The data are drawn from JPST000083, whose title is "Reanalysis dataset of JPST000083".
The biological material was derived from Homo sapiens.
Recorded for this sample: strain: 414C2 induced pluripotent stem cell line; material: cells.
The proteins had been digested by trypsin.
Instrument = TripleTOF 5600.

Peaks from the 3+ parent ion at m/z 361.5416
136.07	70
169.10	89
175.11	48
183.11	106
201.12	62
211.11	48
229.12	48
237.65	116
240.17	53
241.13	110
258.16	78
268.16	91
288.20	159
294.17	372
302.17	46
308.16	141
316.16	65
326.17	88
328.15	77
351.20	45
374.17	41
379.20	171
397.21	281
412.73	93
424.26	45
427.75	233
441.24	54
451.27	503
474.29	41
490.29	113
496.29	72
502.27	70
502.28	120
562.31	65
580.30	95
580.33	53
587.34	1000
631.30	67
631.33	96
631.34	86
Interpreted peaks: 587.34 y5 | 294.17 y5++ | 397.21 b4 | 427.75 y8++ | 379.20 b4-H2O | 308.16 b3-H2O | 490.29 y4 | 169.10 PA internal | 326.17 b3 | 328.15 PET internal | 201.12 a2 | 441.24 PETL internal | 211.11 b2-H2O
Proposed peptide: EVPAVPETLK (confident)
Mods: none
Chemical formula: C49H83N11O16
Calculated mass: 1081.6019 Da
Mass error: +1.0 ppm
Intensity explained: 52%
Bond coverage: 5 of 9
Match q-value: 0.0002